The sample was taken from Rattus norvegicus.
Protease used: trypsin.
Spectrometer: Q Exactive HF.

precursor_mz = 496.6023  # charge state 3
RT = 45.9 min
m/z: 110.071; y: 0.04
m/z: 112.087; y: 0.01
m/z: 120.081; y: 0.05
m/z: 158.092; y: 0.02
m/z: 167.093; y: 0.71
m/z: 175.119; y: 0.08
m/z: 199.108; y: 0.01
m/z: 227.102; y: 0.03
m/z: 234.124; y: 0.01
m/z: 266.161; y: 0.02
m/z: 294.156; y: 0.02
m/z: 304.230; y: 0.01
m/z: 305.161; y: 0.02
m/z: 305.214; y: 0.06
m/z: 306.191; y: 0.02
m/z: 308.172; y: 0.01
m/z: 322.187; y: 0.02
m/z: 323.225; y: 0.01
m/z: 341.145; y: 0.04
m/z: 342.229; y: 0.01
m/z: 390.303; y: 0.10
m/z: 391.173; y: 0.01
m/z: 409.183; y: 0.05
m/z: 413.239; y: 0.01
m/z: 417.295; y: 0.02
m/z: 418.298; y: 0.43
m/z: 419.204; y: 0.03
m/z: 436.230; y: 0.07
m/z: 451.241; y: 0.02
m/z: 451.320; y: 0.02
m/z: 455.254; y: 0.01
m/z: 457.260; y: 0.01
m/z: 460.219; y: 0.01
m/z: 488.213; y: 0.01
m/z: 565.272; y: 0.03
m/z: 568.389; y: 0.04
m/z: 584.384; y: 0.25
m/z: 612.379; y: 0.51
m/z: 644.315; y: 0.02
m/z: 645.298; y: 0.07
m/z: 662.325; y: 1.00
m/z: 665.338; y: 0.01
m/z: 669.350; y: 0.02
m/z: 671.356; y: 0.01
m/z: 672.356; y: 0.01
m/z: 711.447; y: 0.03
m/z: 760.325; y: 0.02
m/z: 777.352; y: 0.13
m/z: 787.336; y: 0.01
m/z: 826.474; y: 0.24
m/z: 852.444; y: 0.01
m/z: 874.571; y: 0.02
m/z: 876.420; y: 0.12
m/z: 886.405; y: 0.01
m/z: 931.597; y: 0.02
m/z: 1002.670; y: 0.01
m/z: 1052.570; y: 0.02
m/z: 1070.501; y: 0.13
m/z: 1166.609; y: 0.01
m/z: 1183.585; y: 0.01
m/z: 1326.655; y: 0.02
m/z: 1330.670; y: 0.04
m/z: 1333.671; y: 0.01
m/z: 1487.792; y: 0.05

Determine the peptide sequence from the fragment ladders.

Precursor: m/z 496.6023; charge: 3+; neutral mass: 1486.785 Da.

y series, read from the C-terminus, beginning at water plus a proton (19.018):
y1 175.119: +156.101 = R
y2 322.187: +147.068 = F
y3 436.230: +114.043 = N
y4 565.272: +129.042 = E
y5 662.325: +97.053 = P
y6 777.352: +115.027 = D
y7 876.420: +99.068 = V
y8 1070.501: +194.081 = H(+57.02)
Intact peptide (MH+) less the final y ion: 417.29 = L/I with the terminal +304.21

b ions in order from the N-terminus, measured from a proton (1.007):
b1 418.298: +417.291 = L/I with the terminal +304.21
b2 612.379: +194.081 = H(+57.02)
b3 711.447: +99.068 = V
b4 826.474: +115.027 = D
b6 1052.570: +226.096 = a gap that could be E + P
b7 1166.609: +114.039 = N
Last b -> MH+ - H2O (whole peptide): 303.17 = a gap that could be F + R

The matched sequence, [TMTpro]-LH[Carbamidomethyl]VDPENFR, has a theoretical mass of 1486.785 Da. The mass differences alone cannot distinguish L from I.

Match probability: 90%
Annotated peaks: y5 (662.33), b2 (612.38), b1 (418.30), a2 (584.38), b4 (826.47), y6 (777.35), y8 (1070.50), y7 (876.42), a1 (390.30), y1 (175.12), y3 (436.23), y5-NH3 (645.30), whole tag (305.21), Imm-F (120.08), prec (1487.79), int H[Carbamidomethyl]VD (409.18), int PEN (341.15), Imm-H (110.07), y4 (565.27), y3-NH3 (419.20), int PE (227.10), b3 (711.45), y1-NH3 (158.09), int H[Carbamidomethyl]V (294.16), b6 (1052.57), int H[Carbamidomethyl]V-CO (266.16), y2-NH3 (305.16), y6-NH3 (760.33), y5-H2O (644.32), y2 (322.19), int PE-CO (199.11), b7 (1166.61), int PENF (488.21), Imm-R-NH3 (112.09)